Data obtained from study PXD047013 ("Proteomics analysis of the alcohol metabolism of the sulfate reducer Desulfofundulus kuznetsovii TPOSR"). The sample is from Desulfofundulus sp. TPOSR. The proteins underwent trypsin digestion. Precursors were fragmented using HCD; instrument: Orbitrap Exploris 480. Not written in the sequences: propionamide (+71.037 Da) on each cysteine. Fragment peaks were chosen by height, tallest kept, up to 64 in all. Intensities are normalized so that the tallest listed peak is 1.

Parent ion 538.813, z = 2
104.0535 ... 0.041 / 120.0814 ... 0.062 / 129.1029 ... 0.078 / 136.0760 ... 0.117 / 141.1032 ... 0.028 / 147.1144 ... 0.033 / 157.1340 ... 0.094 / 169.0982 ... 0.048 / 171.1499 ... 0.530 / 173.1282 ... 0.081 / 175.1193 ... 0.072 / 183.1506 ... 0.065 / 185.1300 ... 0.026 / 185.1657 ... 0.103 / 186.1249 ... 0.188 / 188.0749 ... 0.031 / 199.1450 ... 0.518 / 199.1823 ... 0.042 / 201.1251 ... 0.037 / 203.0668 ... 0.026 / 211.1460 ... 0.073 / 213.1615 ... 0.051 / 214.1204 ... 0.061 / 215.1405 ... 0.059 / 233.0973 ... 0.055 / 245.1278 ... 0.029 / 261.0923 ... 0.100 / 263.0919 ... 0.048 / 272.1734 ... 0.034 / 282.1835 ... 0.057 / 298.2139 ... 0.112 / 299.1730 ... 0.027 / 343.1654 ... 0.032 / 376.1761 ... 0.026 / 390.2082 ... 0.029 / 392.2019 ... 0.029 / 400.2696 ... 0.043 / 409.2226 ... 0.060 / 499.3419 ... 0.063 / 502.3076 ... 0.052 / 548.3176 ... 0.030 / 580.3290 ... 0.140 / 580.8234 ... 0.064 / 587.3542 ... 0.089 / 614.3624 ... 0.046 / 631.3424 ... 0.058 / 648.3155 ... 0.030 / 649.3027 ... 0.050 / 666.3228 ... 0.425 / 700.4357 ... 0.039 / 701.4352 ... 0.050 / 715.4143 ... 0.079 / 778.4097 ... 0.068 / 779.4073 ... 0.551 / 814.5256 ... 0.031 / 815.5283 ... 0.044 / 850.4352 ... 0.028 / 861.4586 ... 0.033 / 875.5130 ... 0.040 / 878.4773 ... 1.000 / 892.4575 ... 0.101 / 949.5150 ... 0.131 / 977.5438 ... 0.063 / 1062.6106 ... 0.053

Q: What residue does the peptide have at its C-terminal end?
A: The residue is arginine (R).

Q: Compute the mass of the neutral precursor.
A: That works out to 1075.611 Da: (m/z − 1.00728) × 2.

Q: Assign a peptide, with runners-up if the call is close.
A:
- VVVLQEFSR (prob. 0.99)

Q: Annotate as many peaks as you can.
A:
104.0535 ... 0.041 [?] / 120.0814 ... 0.062 [F immonium] / 129.1029 ... 0.078 [?] / 136.0760 ... 0.117 [?] / 141.1032 ... 0.028 [?] / 147.1144 ... 0.033 [?] / 157.1340 ... 0.094 [?] / 169.0982 ... 0.048 [?] / 171.1499 ... 0.530 [a2] / 173.1282 ... 0.081 [?] / 175.1193 ... 0.072 [y1] / 183.1506 ... 0.065 [?] / 185.1300 ... 0.026 [?] / 185.1657 ... 0.103 [internal VL-CO] / 186.1249 ... 0.188 [?] / 188.0749 ... 0.031 [?] / 199.1450 ... 0.518 [b2] / 199.1823 ... 0.042 [?] / 201.1251 ... 0.037 [?] / 203.0668 ... 0.026 [?] / 211.1460 ... 0.073 [?] / 213.1615 ... 0.051 [internal VL] / 214.1204 ... 0.061 [?] / 215.1405 ... 0.059 [?] / 233.0973 ... 0.055 [?] / 245.1278 ... 0.029 [y2-NH3] / 261.0923 ... 0.100 [?] / 263.0919 ... 0.048 [?] / 272.1734 ... 0.034 [?] / 282.1835 ... 0.057 [?] / 298.2139 ... 0.112 [b3] / 299.1730 ... 0.027 [?] / 343.1654 ... 0.032 [?] / 376.1761 ... 0.026 [?] / 390.2082 ... 0.029 [y6^2+] / 392.2019 ... 0.029 [?] / 400.2696 ... 0.043 [?] / 409.2226 ... 0.060 [y3] / 499.3419 ... 0.063 [?] / 502.3076 ... 0.052 [?] / 548.3176 ... 0.030 [?] / 580.3290 ... 0.140 [?] / 580.8234 ... 0.064 [?] / 587.3542 ... 0.089 [?] / 614.3624 ... 0.046 [?] / 631.3424 ... 0.058 [?] / 648.3155 ... 0.030 [y5-H2O] / 649.3027 ... 0.050 [y5-NH3] / 666.3228 ... 0.425 [y5] / 700.4357 ... 0.039 [?] / 701.4352 ... 0.050 [?] / 715.4143 ... 0.079 [?] / 778.4097 ... 0.068 [?] / 779.4073 ... 0.551 [y6] / 814.5256 ... 0.031 [?] / 815.5283 ... 0.044 [?] / 850.4352 ... 0.028 [?] / 861.4586 ... 0.033 [y7-NH3] / 875.5130 ... 0.040 [?] / 878.4773 ... 1.000 [y7] / 892.4575 ... 0.101 [?] / 949.5150 ... 0.131 [?] / 977.5438 ... 0.063 [y8] / 1062.6106 ... 0.053 [?]

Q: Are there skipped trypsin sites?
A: No.

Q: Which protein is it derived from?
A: Transcriptional regulator of acetoin/glycerol metabolism (SAMN02745219_01140, A0A1M6E879, Desulfofundulus thermosubterraneus), residues 319 to 327.

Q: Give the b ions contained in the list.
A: b2 and b3.